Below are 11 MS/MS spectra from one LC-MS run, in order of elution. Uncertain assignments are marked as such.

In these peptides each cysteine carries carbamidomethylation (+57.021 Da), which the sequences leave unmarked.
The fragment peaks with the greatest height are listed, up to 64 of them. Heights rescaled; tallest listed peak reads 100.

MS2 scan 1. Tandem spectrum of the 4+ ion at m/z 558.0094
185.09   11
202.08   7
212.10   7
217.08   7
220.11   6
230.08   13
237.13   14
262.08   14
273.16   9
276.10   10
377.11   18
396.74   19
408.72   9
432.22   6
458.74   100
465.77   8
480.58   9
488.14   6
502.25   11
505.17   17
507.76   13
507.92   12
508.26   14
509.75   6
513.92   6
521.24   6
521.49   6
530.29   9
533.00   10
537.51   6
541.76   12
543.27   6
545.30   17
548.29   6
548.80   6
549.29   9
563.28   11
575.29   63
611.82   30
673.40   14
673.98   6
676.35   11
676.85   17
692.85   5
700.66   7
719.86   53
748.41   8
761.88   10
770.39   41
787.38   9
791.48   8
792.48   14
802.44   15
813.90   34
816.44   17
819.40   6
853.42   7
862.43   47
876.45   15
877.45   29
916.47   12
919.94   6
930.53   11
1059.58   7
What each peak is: 432.22 is y(3), 545.30 is y(4), 273.16 is y(4)++, 673.40 is y(5), 802.44 is y(6), 930.53 is y(7), 465.77 is y(7)++, 1059.58 is y(8), 530.29 is y(8)++, 611.82 is y(9)++, 676.35 is y(10)++, 719.86 is y(11)++, 770.39 is y(12)++, 513.92 is y(12)+++, 813.90 is y(13)++, 862.43 is y(14)++, 575.29 is y(14)+++, 919.94 is y(15)++, 700.66 is y(17)+++, 276.10 is b(3), 505.17 is b(5), 853.42 is y(14)-H2O++, 212.10 is b(3)-CH4SO, 488.14 is b(5)-NH3, 541.76 is prec-CH4SO++++, 185.09 is PS internal, 202.08 is ND-CO internal, 217.08 is SE internal, 230.08 is ND internal, 262.08 is M[Oxidation]N internal, 377.11 is M[Oxidation]ND internal, 676.85 is y(10)++ isotope
Likeliest peptide: GAM[Oxidation]NDPSTSEYEKEKLQER picked at isotope +1
Probability: 0.99
Mods: oxidation on M3
Cleavages seen: 15 of 18
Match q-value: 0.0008
Observed mass: 2228.008 Da (M+1 peak)

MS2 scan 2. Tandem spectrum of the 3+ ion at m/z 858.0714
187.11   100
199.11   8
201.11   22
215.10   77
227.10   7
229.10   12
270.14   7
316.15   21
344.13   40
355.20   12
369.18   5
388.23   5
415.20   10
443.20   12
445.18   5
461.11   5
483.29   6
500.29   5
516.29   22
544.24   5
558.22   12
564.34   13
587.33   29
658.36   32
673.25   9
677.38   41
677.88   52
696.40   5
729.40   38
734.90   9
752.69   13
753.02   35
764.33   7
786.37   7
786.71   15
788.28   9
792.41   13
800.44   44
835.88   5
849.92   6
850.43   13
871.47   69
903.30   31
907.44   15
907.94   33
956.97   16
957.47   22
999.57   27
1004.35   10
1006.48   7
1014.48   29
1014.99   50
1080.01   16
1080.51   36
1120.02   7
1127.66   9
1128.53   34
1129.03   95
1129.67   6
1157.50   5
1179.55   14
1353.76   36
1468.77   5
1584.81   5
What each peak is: 388.23 is y(4), 516.29 is y(6), 587.33 is y(7), 658.36 is y(8), 729.40 is y(9), 800.44 is y(10), 871.47 is y(11), 999.57 is y(12), 500.29 is y(12)++, 1127.66 is y(13), 564.34 is y(13)++, 1353.76 is y(15), 677.38 is y(15)++, 1468.77 is y(16), 734.90 is y(16)++, 792.41 is y(17)++, 849.92 is y(18)++, 907.44 is y(19)++, 956.97 is y(20)++, 1014.48 is y(21)++, 1080.01 is y(22)++, 1128.53 is y(23)++, 752.69 is y(23)+++, 786.37 is y(24)+++, 215.10 is b(2), 316.15 is b(3), 544.24 is b(5), 1120.02 is y(23)-NH3++, 187.11 is a(2), 199.11 is TP internal, 201.11 is PM-CO internal, 227.10 is PE internal, 229.10 is PM internal, 344.13 is PMD internal, 355.20 is PEK internal, 443.20 is PMDV internal, 445.18 is TPMD internal, 461.11 is DDDD internal, 483.29 is PEKK internal, 558.22 is PMDVD internal, 673.25 is PMDVDD internal, 677.88 is y(15)++ isotope, 753.02 is y(23)+++ isotope, 786.71 is y(24)+++ isotope, 850.43 is y(18)++ isotope, 907.94 is y(19)++ isotope, 957.47 is y(20)++ isotope, 1014.99 is y(21)++ isotope, 1080.51 is y(22)++ isotope, 1129.03 is y(23)++ isotope
Likeliest peptide: DVTPMDVDDDDPEKKAAAAAGAAAAR picked at isotope +1
Probability: 0.99
Mods: none
Cleavages seen: 19 of 25
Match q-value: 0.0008
Observed mass: 2571.192 Da (M+1 peak)

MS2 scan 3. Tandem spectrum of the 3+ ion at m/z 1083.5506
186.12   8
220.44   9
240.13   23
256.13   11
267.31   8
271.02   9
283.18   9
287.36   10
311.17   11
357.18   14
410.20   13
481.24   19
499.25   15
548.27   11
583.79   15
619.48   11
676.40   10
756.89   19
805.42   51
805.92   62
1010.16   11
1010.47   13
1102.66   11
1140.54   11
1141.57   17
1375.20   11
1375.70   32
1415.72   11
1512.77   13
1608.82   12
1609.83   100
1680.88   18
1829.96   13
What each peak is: 1415.72 is y(12), 1512.77 is y(13), 756.89 is y(13)++, 1609.83 is y(14), 805.42 is y(14)++, 1680.88 is y(15), 1375.20 is y(29)++, 357.18 is b(4), 499.25 is b(6), 410.20 is b(5)-H2O, 481.24 is b(6)-H2O, 240.13 is PAA internal, 256.13 is SPA internal, 311.17 is PAAA internal, 805.92 is y(14)++ isotope, 1375.70 is y(29)++ isotope
Likeliest peptide: TSPAAAPSAASASAAAAAAAAPPPFNETPEQKVAR picked at isotope +1
Probability: 0.60
Observed mass: 3247.630 Da (M+1 peak)

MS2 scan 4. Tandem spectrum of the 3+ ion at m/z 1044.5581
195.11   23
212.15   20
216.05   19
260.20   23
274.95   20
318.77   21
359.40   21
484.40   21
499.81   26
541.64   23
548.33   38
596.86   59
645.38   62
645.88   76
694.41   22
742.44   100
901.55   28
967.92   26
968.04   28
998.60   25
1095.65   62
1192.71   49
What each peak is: 260.20 is y(2), 901.55 is y(9), 998.60 is y(10), 499.81 is y(10)++, 1095.65 is y(11), 548.33 is y(11)++, 1192.71 is y(12), 596.86 is y(12)++, 645.38 is y(13)++, 742.44 is y(15)++, 195.11 is PP internal, 645.88 is y(13)++ isotope
Likeliest peptide: AVEAGPTAAPSAPSAPSGGAPPPPPPPPGPPPVLK picked at isotope +1
Probability: 0.60
Observed mass: 3130.652 Da (M+1 peak)

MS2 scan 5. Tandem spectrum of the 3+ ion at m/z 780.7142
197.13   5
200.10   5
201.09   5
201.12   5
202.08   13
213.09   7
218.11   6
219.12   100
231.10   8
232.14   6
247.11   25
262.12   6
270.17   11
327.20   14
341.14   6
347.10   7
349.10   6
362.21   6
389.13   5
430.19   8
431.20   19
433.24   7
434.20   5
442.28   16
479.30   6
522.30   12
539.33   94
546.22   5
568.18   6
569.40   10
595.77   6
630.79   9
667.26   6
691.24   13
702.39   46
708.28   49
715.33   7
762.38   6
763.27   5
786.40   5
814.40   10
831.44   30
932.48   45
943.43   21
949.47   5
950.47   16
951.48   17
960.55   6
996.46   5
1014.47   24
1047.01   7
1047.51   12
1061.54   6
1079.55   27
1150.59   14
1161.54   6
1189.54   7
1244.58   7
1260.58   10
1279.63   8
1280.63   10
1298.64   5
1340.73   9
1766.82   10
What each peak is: 232.14 is y(2), 442.28 is y(4), 539.33 is y(5), 270.17 is y(5)++, 702.39 is y(6), 831.44 is y(7), 932.48 is y(8), 1079.55 is y(9), 1150.59 is y(10), 1279.63 is y(11), 1766.82 is y(15), 1047.01 is y(18)++, 247.11 is b(2), 1189.54 is b(10), 1260.58 is b(11), 630.79 is b(11)++, 522.30 is y(5)-NH3, 1061.54 is y(9)-H2O, 219.12 is a(2), 1161.54 is a(10), 197.13 is VP internal, 201.09 is EA internal, 213.09 is TE-H2O internal, 231.10 is TE internal, 327.20 is PTK internal, 389.13 is PMC internal, 715.33 is PTKPMC internal, 1047.51 is y(18)++ isotope, 1280.63 is y(11) isotope
Likeliest peptide: M[Oxidation]VPTKPMCVEAFTEYPPLGR picked at isotope +1
Probability: 0.99
Mods: oxidation on M1
Cleavages seen: 11 of 19
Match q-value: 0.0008
Observed mass: 2339.121 Da (M+1 peak)

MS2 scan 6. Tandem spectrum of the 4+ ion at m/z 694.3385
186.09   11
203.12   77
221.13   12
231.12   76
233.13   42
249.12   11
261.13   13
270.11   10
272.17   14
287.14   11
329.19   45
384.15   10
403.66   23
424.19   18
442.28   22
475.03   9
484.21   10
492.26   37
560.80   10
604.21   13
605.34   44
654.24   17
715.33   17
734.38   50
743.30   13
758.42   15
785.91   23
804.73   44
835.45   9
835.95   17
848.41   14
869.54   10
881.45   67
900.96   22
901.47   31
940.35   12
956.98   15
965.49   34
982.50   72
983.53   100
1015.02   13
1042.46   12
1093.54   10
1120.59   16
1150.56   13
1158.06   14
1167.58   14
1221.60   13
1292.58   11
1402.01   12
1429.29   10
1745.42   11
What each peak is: 442.28 is y(4), 983.53 is y(9), 1120.59 is y(10), 560.80 is y(10)++, 785.91 is y(14)++, 835.45 is y(15)++, 900.96 is y(16)++, 965.49 is y(17)++, 1015.02 is y(18)++, 1158.06 is y(21)++, 804.73 is y(22)+++, 848.41 is y(23)+++, 231.12 is b(2), 956.98 is y(17)-NH3++, 203.12 is a(2), 270.11 is PGD internal, 384.15 is PGDN internal, 835.95 is y(15)++ isotope, 901.47 is y(16)++ isotope
Likeliest peptide: MVMPGDNVEMVAEIHHPIAMEPGLR picked at isotope +1
Probability: 0.99
Mods: none
Cleavages seen: 11 of 24
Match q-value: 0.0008
Observed mass: 2773.325 Da (M+1 peak)

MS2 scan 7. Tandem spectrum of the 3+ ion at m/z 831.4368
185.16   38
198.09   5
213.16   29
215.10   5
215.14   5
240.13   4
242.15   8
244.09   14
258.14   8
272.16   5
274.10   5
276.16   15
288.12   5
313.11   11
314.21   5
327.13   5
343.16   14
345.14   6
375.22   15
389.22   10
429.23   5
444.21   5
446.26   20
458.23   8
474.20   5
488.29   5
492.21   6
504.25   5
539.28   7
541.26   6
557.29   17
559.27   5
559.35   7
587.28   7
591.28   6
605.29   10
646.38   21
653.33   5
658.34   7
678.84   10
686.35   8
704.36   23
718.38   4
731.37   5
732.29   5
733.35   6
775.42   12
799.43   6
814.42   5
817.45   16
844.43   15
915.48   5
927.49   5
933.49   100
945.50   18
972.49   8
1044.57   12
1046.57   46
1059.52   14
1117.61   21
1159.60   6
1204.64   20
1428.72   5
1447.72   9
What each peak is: 276.16 is y(2), 375.22 is y(3), 446.26 is y(4), 559.35 is y(5), 646.38 is y(6), 775.42 is y(7), 933.49 is y(9), 1046.57 is y(10), 1117.61 is y(11), 1204.64 is y(12), 1447.72 is y(14), 213.16 is b(2), 314.21 is b(3), 429.23 is b(4), 557.29 is b(6), 704.36 is b(7), 817.45 is b(8), 945.50 is b(9), 1044.57 is b(10), 1159.60 is b(11), 258.14 is y(2)-H2O, 915.48 is y(9)-H2O, 658.34 is y(13)-NH3++, 539.28 is b(6)-H2O, 686.35 is b(7)-H2O, 799.43 is b(8)-H2O, 927.49 is b(9)-H2O, 185.16 is a(2), 215.10 is VD internal, 215.14 is IT internal, 242.15 is LQ internal, 244.09 is DQ internal, 272.16 is SAI internal, 274.10 is TDG internal, 288.12 is TGE internal, 343.16 is QVD internal, 345.14 is TDGA internal, 389.22 is FLQ internal, 488.29 is FLQV internal
Likeliest peptide: IVTDGAFLQVDQSAITGESLAVEK picked at isotope +1
Probability: 0.99
Mods: none
Cleavages seen: 19 of 23
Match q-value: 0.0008
Observed mass: 2491.289 Da (M+1 peak)

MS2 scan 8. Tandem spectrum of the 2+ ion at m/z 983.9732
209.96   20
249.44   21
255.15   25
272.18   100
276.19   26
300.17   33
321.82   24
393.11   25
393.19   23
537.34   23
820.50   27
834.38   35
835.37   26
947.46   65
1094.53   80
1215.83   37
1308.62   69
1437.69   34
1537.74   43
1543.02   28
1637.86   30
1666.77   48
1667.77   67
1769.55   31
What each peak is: 834.38 is y(7), 947.46 is y(8), 1094.53 is y(9), 1308.62 is y(11), 1537.74 is y(13), 1666.77 is y(14), 300.17 is b(2), 272.18 is a(2), 1667.77 is y(14) isotope
Likeliest peptide: WIETQDVFLAEQMAER picked at isotope +1
Probability: 0.90
Mods: none
Cleavages seen: 6 of 15
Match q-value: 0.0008
Observed mass: 1965.932 Da (M+1 peak)

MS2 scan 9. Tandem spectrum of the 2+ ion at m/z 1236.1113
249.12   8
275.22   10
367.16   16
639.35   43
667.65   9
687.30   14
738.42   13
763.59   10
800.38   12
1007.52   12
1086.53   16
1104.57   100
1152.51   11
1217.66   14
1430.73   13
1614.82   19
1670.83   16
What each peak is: 639.35 is y(5), 738.42 is y(6), 1007.52 is y(9), 1104.57 is y(10), 1217.66 is y(11), 1670.83 is y(16), 687.30 is b(8), 800.38 is b(9), 249.12 is FT internal, 367.16 is PPGD internal
Likeliest peptide: AGLDDGSALGPSPDIPPGDVPFTFK picked at isotope +1
Probability: 0.90
Mods: none
Cleavages seen: 7 of 24
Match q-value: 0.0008
Observed mass: 2470.208 Da (M+1 peak)

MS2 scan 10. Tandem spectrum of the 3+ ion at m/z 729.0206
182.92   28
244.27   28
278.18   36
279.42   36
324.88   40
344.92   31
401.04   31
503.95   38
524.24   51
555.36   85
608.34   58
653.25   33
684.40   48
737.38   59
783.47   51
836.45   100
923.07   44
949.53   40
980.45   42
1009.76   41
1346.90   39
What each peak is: 608.34 is y(6), 737.38 is y(7), 836.45 is y(8), 949.53 is y(9)
Likeliest peptide: VYGMN[Deamidated]NVQAEELVEFASGVK
Probability: 0.30
Other candidates: VYGMNN[Deamidated]VQAEELVEFASGVK (0.20); VYGMNNVQ[Deamidated]AEELVEFASGVK (0.10)
Observed mass: 2184.040 Da

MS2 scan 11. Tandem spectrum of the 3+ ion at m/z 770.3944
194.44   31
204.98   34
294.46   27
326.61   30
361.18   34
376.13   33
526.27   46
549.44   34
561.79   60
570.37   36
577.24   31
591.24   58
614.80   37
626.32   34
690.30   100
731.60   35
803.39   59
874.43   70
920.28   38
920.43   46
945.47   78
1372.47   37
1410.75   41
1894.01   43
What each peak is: 361.18 is y(3), 591.24 is y(5), 690.30 is y(6), 803.39 is y(7), 874.43 is y(8), 945.47 is y(9)
Likeliest peptide: GAPPEEVADVTIALAALVDDEGR picked at isotope +1
Probability: 0.90
Mods: none
Cleavages seen: 6 of 22
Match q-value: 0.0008
Observed mass: 2308.161 Da (M+1 peak)

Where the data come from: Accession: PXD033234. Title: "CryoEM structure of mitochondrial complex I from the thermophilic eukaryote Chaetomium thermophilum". This sample is of Thermochaetoides thermophila origin. Enzymatic digestion was performed using trypsin. Instrument and fragmentation method: Orbitrap Fusion Lumos, HCD.